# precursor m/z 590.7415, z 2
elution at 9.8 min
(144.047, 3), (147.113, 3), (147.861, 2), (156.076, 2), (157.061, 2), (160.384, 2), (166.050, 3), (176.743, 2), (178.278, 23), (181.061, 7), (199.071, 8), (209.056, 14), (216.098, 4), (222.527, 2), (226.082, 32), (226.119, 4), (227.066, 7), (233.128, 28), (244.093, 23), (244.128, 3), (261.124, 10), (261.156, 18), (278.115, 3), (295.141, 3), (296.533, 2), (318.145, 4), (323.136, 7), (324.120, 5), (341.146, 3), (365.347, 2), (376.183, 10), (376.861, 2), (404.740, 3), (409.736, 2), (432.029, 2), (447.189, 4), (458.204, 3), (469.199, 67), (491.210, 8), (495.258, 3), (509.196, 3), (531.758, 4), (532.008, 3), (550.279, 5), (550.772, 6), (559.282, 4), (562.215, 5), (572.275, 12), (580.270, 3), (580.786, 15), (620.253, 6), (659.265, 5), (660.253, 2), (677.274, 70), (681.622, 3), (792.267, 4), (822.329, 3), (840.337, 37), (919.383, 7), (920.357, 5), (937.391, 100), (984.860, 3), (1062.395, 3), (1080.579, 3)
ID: ENPYGEDDNK 99%
PTMs: none
Formula: C48H69N13O22
Precursor mass error: +0.4 ppm
Order not fixed by the main ion series: E1-N2
Peak annotations: {"147.113": "y1", "216.098": "a2", "226.082": "b2-18", "227.066": "b2-17", "233.128": "PY-28 internal", "244.093": "b2", "244.128": "y2-17", "261.124": "PY internal", "261.156": "y2", "318.145": "PYG internal", "323.136": "b3-18", "324.120": "b3-17", "341.146": "b3", "376.183": "y3", "447.189": "PYGE internal", "469.199": "y8^2", "491.210": "y4", "562.215": "PYGED internal", "620.253": "y5", "659.265": "y6-18", "660.253": "y6-17", "677.274": "y6", "822.329": "y7-18", "840.337": "y7", "919.383": "y8-18", "920.357": "y8-17", "937.391": "y8"}

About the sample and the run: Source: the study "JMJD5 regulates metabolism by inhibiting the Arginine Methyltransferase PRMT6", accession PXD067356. Species listed for the study: Homo sapiens and Mus musculus. Experimental condition: genotype: JMJD5 catalytically dead mutant. The proteins underwent trypsin digestion. Spectra were acquired by HCD fragmentation; the instrument was Orbitrap Fusion Lumos.